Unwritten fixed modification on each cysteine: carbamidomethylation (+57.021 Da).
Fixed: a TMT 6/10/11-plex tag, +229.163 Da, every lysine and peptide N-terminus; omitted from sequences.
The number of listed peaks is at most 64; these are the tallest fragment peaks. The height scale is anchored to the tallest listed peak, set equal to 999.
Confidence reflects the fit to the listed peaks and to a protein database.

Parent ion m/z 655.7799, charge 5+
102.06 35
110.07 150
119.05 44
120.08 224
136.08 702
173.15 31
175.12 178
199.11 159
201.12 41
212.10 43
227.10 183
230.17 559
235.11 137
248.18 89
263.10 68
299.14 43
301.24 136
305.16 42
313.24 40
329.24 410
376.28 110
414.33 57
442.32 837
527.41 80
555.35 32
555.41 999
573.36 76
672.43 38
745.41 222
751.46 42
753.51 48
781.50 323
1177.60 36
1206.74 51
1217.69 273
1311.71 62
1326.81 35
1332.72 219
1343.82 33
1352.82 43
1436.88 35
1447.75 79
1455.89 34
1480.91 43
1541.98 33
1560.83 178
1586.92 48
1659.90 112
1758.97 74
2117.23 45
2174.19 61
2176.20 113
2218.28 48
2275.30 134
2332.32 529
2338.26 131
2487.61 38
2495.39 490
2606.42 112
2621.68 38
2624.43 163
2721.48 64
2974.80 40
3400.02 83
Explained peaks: b3 555.41; b2 442.32; Imm-Y 136.08; tag ion 230.17; b1 329.24; b5 781.50; y7 1217.69; Imm-F 120.08; y5 745.41; y8 1332.72; int. PE 227.10; y1 175.12; y10 1560.83; int. PE-CO 199.11; a1 301.24; y18-NH3 2606.42; y11 1659.90; a3 527.41; y9 1447.75; int. GGTK 573.36; y12 1758.97; a2 414.33; a5 753.51; y2-NH3 305.16; Imm-E 102.06
What it could be:
  VLLPEYGGTKVVLDDKDYFLFR - very high
Elemental formula: C147[13C]12H247N30[15N]3O40; Mass error: +0.3 ppm; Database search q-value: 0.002; Source protein: 10 kDa heat shock protein, mitochondrial (HSPE1, P61604); Position in protein: 71-92; Taxon: Homo sapiens; Order not fixed by the main ion series: P4-E5, Y6-K10, K16-D17, Y18-F21

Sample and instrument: The sample analysed here came from Homo sapiens. Digest: trypsin. Recorded on Q Exactive HF-X. Fragments with a clear isotope pattern were recalculated as singly charged ions.